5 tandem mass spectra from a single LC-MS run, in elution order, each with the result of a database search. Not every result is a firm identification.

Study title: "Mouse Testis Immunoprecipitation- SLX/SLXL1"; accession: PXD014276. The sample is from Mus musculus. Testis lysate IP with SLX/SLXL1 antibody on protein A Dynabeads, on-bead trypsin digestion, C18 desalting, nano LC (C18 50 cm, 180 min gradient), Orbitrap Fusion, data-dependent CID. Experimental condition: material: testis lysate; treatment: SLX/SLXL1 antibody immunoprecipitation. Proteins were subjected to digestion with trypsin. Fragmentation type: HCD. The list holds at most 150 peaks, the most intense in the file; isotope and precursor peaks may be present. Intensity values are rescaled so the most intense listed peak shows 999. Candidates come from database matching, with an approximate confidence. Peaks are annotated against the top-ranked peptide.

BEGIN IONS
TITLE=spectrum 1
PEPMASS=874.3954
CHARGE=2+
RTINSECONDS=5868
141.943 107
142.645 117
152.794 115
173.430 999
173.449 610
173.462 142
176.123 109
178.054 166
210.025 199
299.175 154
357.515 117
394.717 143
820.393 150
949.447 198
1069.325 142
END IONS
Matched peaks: 820.393: y7, 949.447: y8
Sequence: TAEDGPDLEMLSGQER
How sure: 60%
Next best: other (40%)

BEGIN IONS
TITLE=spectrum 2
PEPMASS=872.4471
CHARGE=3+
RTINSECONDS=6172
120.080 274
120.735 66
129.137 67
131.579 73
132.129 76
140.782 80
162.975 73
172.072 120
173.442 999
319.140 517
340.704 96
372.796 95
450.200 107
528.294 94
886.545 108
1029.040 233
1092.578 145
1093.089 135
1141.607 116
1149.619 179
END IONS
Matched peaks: no assignments
Sequence: none found

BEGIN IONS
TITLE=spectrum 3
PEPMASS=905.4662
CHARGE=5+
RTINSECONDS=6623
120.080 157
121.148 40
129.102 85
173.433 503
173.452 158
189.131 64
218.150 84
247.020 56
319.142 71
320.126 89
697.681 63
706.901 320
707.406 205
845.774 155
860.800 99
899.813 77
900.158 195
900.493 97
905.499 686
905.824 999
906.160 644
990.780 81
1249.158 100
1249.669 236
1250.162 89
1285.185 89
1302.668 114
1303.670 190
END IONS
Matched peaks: no assignments
Sequence: none found

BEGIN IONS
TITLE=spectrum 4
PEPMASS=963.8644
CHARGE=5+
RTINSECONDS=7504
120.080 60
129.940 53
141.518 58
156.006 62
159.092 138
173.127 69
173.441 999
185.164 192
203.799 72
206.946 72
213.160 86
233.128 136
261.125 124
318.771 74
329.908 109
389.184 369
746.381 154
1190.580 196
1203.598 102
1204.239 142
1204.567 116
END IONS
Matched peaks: no assignments
Sequence: unassigned

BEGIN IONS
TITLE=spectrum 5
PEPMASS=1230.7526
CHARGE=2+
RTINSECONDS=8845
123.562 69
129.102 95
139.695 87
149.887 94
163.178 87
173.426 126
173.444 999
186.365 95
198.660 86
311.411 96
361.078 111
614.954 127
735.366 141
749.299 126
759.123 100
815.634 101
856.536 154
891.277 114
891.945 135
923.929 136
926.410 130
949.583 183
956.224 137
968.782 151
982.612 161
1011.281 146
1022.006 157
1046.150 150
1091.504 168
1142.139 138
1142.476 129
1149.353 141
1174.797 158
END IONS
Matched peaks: no assignments
Sequence: no reliable match